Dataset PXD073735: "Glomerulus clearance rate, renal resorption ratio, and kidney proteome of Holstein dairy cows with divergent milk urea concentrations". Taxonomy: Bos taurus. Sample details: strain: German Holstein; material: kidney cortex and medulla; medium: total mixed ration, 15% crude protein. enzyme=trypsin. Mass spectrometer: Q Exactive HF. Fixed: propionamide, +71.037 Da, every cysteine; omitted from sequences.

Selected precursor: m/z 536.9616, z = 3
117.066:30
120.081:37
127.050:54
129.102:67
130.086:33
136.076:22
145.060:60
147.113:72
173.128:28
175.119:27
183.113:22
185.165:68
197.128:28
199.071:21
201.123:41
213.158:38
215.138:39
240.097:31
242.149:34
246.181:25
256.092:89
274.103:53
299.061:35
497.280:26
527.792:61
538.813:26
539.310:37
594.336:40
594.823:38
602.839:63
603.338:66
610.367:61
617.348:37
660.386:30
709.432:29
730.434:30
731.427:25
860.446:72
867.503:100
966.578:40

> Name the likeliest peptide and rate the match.
GSEIQQVGTVLNHVK (prob. 99%)

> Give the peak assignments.
117.066: a2
127.050: b2-H2O
129.102: y1-H2O
130.086: y1-NH3
145.060: b2
147.113: y1
173.128: internal-TV-CO
183.113: internal-TV-H2O
185.165: internal-VL-CO
201.123: internal-TV
213.158: internal-VL
242.149: internal-IQ
246.181: y2
256.092: b3-H2O
274.103: b3
497.280: y4
538.813: y10-H2O²⁺
539.310: y10-NH3²⁺
602.839: y11-H2O²⁺
603.338: y11-NH3²⁺
610.367: y5
709.432: y6
867.503: y8
966.578: y9

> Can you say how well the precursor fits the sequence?
That is an error of -0.1 ppm, since the calculated m/z is 536.9616.

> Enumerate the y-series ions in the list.
y1, y2, y4, y5, y6, y8 and y9.

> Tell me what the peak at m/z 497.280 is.
That's y4 at m/z 497.280, in other words the last 4 residues (NHVK), charge 1+.

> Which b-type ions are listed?
b2 and b3.